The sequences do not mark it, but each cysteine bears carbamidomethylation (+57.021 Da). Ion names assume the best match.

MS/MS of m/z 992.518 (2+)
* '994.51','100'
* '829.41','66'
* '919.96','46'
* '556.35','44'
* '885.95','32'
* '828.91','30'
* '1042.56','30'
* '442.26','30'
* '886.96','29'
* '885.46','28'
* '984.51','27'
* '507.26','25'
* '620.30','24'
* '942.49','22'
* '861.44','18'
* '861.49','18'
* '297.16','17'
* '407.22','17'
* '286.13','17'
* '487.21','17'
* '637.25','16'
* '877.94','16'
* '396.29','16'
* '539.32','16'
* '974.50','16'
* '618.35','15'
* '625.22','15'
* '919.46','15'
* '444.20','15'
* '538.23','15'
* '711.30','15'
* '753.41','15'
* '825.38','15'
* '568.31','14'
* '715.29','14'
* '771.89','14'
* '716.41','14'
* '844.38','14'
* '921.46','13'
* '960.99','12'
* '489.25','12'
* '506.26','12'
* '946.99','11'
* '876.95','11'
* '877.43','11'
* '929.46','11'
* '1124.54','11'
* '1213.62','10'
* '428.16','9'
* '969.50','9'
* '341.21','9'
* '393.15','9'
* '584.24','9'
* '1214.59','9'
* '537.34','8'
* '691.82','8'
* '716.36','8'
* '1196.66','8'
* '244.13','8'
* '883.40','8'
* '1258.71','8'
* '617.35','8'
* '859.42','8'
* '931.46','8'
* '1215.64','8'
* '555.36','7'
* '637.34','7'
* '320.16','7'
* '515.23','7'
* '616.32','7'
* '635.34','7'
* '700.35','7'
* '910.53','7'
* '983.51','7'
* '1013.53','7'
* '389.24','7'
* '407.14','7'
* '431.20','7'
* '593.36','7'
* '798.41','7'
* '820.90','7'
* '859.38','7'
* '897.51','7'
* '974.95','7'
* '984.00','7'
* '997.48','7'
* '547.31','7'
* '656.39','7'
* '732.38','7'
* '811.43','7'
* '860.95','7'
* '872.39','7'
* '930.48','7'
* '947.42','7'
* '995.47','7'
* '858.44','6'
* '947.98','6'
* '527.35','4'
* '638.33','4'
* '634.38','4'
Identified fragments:
389.24,y3 +LEK
547.31,y5 +SA
858.44,y8 +SHS
929.46,y9 +A
1042.56,y10 +L
1213.62,y12 +GN
771.89,y15 2+ +ITD
828.91,y16 2+ +N
885.46,y17 2+ +L
442.26,b4
555.36,b5 +I
656.39,b6 +T
942.49,b9 +DGN
798.41,b16 2+
919.46,b18 2+ +LE
616.32,y6-H2O
876.95,y17-NH3 2+
537.34,b5-H2O
753.41,b7-H2O
811.43,b8-NH3
983.51,prec-H2O 2+
984.00,prec-NH3 2+
Sequences that fit:
- TLLNITDGNLASHSSALEK: 99%
PTMs: none
Elemental formula: C84H142N24O31
Share of listed intensity explained: 21%
Bond coverage: 12 of 18
Protein match: Transcriptional regulator (BB050_02282, A0A1G5JEN4)
Observed mass: 1983.021 Da
Order taken from the database: T1-L2, G8-N9, S12-S14, S15-A16, L17-E18

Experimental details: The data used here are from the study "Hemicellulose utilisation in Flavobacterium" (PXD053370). Species sampled: Flavobacterium sp. F52. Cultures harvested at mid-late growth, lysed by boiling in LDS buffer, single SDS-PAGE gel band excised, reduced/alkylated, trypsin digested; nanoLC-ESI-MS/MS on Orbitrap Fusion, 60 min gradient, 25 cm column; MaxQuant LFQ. Sample details: strain: DSM2064 (UW101); material: whole cells; medium: minimal A medium with xyloglucan. Digestion of the proteins employed trypsin. The data come from Orbitrap Fusion.